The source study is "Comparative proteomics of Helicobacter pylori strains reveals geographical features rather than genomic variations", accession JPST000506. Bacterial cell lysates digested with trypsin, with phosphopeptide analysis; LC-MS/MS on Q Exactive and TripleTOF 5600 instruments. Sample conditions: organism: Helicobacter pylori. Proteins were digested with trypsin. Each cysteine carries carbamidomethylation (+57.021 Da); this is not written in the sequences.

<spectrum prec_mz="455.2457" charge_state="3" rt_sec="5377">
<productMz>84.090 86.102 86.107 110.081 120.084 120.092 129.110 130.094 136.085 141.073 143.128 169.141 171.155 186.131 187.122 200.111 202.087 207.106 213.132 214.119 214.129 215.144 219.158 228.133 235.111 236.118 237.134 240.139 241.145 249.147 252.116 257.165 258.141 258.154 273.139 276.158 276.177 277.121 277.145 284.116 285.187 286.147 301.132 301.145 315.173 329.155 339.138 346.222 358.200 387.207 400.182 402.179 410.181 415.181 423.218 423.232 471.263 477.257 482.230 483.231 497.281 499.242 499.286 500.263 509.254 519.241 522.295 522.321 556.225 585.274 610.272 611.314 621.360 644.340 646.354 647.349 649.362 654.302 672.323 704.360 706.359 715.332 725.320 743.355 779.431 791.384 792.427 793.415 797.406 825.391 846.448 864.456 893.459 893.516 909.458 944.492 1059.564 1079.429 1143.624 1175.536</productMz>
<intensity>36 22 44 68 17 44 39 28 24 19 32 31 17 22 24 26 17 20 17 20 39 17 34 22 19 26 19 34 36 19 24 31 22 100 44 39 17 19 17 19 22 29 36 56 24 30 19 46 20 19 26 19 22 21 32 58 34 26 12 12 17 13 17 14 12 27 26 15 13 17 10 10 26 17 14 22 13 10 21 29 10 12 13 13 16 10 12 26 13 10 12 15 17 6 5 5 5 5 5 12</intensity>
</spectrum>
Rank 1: GLYHNSAVVFEK [90%]
Explained intensity: 12% | Backbone bonds with an ion: 7 of 11 | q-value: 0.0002 | Measured neutral mass: 1362.715 Da
Annotation: 276.158 y2, 423.218 y3, 522.295 y4, 621.360 y5, 779.431 y7, 893.459 y8, 236.118 b4²⁺, 585.274 b5, 672.323 b6, 743.355 b7, 258.141 y2-H2O, 654.302 b6-H2O, 825.391 b8-NH3